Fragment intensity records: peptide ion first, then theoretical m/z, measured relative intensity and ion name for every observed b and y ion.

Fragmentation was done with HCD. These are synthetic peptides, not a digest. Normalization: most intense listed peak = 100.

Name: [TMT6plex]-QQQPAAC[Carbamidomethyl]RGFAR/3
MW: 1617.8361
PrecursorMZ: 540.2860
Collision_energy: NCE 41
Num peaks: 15
120.081 10 imm F
175.119 100 y1
246.156 9 y2
358.229 56 b1
393.224 6 y3
450.246 37 y4
486.287 69 b2
613.817 7 b9++
614.346 69 b3
631.315 25 y11++
687.351 18 b10++
722.870 14 b11++
782.436 12 b5
837.415 4 y7
1005.505 8 y9

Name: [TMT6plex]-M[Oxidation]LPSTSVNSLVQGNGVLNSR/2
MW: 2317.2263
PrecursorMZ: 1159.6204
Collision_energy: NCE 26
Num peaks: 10
377.206 50 b1
490.290 100 b2
645.368 100 y6
816.432 25 y8
944.491 50 y9
971.521 25 y19++
1043.559 25 y10
1374.750 50 b11
1828.951 75 y18
1829.963 50 b16

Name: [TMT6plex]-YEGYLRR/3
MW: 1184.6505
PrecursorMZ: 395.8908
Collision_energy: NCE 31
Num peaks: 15
175.119 100 y1
222.656 7 y3++
304.187 7 y4++
331.220 7 y2
332.698 90 y5++
393.234 47 b1
397.219 16 y6++
444.304 8 y3
506.277 27 b6++
522.276 53 b2
579.298 80 b3
664.389 5 y5
742.361 24 b4
793.432 6 y6
855.445 8 b5

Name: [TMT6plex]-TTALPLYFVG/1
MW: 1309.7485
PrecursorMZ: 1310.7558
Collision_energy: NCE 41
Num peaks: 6
331.218 26 b1
432.266 86 b2
503.303 100 b3
616.387 42 b4
713.440 4 b5
826.524 4 b6